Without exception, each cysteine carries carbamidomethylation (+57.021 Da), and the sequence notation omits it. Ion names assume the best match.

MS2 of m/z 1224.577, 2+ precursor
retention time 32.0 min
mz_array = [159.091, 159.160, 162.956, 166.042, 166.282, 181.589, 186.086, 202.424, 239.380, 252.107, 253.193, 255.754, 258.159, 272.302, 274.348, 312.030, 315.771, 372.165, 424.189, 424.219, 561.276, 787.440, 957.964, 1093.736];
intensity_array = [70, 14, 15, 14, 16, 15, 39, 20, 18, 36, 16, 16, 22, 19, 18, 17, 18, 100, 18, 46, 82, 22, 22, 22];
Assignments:
m/z 424.22: y3 +NYK
m/z 561.28: y4 +H
m/z 787.44: y6 +LI
m/z 186.09: b2 +GQ
m/z 372.17: b3 +W
m/z 252.11: int(HN)
m/z 159.09: immonium W
ID: GQWVADDATNKM(ox)VNDLIHNYK
Confidence: high
Other possibilities: none
Mods: oxidation on M12
Formula: C106H162N30O35S
Monoisotopic mass: 2447.1540 Da
Cleavages seen: 5 of 20
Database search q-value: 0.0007
Species: Flavobacterium johnsoniae
Observed mass: 2447.139 Da
Residues whose order the peaks leave open: G1-Q2, V4-D15, N19-K21

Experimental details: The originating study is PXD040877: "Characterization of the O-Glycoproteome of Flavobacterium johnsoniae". The material is from Flavobacterium johnsoniae UW101. The sample: strain: UW101; material: soluble fraction; extract: SDS-PAGE gel bands, trypsin digest. Proteins were subjected to digestion with trypsin. These spectra were measured on Orbitrap Fusion Lumos.